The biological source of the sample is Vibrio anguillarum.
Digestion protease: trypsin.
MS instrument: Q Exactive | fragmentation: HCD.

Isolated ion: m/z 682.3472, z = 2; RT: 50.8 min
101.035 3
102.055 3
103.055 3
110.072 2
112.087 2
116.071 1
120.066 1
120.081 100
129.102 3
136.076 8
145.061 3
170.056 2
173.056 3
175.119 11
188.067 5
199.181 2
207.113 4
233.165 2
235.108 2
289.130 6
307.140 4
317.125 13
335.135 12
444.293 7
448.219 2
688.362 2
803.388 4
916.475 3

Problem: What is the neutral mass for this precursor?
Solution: 1362.680 Da, obtained as 2 × (m/z − 1.00728).

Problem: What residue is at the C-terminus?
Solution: Arginine [R].

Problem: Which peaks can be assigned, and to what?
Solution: [(175.12, "y_1 +R"), (444.29, "y_4 +GLV"), (688.36, "y_6 +ED"), (803.39, "y_7 +D"), (916.48, "y_8 +I"), (101.04, "b_1 +[Carbamyl]-G"), (188.07, "b_2 +S"), (335.14, "b_3 +F"), (448.22, "b_4 +L"), (170.06, "b_2-H2O"), (317.13, "b_3-H2O"), (307.14, "a_3"), (145.06, "DG-CO internal"), (173.06, "DG internal"), (207.11, "SF-CO internal"), (235.11, "SF internal"), (102.06, "imm E"), (112.09, "imm R-NH3"), (120.08, "imm F")]

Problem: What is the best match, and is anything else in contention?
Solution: [Carbamyl]-GSFLIDEDGLVR
Certainty: 0.85

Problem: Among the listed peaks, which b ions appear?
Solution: b1, b2, b3 and b4.

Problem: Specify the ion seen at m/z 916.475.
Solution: Peak at m/z 916.475, assigned y_8: the last 8 residues (IDEDGLVR), charge 1+.

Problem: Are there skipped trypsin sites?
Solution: None.

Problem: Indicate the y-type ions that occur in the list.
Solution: y1, y4, y6, y7 and y8.